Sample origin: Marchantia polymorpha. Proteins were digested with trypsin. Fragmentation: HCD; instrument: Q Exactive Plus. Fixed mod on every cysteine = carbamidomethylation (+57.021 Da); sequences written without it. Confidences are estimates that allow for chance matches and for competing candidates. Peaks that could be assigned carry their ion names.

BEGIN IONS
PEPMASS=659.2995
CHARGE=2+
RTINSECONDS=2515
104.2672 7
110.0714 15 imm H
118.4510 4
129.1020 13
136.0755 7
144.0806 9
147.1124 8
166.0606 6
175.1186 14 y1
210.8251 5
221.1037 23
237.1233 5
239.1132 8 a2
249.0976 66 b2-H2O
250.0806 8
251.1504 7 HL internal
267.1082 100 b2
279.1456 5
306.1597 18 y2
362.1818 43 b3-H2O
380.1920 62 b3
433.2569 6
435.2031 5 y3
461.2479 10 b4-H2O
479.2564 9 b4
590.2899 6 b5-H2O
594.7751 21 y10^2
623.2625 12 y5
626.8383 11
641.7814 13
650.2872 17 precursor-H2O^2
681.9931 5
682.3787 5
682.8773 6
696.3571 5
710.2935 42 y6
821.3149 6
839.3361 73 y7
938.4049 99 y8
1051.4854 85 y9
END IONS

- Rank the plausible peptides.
  EHLVESGMEMR [99%]

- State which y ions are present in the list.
  y1, y2, y3, y5, y6, y7, y8, y9 and y10.

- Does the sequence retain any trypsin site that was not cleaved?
  None present.